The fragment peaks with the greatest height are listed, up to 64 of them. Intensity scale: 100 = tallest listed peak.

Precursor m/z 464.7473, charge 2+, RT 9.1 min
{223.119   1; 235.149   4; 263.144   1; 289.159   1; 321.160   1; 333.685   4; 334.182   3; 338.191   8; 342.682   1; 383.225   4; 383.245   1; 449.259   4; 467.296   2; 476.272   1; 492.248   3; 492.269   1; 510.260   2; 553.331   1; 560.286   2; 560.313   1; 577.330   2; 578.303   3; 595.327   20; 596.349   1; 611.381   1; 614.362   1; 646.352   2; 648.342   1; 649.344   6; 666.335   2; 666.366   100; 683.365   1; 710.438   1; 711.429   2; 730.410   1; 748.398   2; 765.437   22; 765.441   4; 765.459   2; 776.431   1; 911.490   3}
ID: YVAEKYR
Conf.: 0.90
Modified residues: none; Monoisotopic mass: 927.4814 Da; Precursor error: -1.5 ppm; Cleavages seen: 4 of 6; Source protein: Glutathione S-transferase F9 (GSTF9, O80852); Order not fixed by the main ion series: E4-K5, Y6-R7
Peak annotations: 235.149 a_2, 263.144 b_2, 289.159 y_4-H2O²⁺, 321.160 y_2-NH3, 333.685 y_5²⁺, 334.182 b_3, 338.191 y_2, 383.225 y_6²⁺, 449.259 y_3-NH3, 578.303 y_4-NH3, 595.327 y_4, 649.344 y_5-NH3, 666.366 y_5, 765.437 y_6

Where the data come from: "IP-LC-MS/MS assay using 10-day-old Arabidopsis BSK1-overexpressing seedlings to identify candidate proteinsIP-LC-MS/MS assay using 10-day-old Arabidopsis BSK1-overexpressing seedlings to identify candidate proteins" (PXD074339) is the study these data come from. The sample under study is from Arabidopsis thaliana. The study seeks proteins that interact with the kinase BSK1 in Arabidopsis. The protease used was trypsin. Instrument: timsTOF Pro (fragmentation by CID).